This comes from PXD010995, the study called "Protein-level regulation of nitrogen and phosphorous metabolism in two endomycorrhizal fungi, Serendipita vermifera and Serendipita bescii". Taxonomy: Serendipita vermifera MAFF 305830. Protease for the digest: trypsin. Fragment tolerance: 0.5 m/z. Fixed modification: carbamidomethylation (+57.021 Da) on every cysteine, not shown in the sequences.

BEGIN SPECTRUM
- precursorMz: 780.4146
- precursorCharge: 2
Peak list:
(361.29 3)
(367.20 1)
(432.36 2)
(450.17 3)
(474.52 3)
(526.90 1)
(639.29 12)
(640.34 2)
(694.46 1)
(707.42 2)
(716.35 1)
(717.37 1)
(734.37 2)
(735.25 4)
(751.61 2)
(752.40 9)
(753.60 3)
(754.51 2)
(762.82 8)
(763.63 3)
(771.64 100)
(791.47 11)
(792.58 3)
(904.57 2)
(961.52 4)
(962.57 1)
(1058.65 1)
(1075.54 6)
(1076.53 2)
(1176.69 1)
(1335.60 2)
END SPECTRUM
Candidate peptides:
- QPGTTNGLPGYLSVR (0.99)
Chemical formula: C68H110N20O22
Monoisotopic mass: 1558.8104 Da
Precursor mass error: +2.7 ppm
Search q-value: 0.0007
Source protein: Uncharacterized protein (M408DRAFT_202700, A0A0C3B333)
Precursor neutral mass: 1558.815 Da
What each peak is: 361.29 = y3; 474.52 = y4; 639.29 = b7-17 or y12(2+); 694.46 = y6; 751.61 = b8-18; 752.40 = b8-17; 771.64 = p-18(2+); 791.47 = y7; 792.58 = y7 isotope; 961.52 = y9; 962.57 = y9 isotope; 1075.54 = y10; 1076.53 = y10 isotope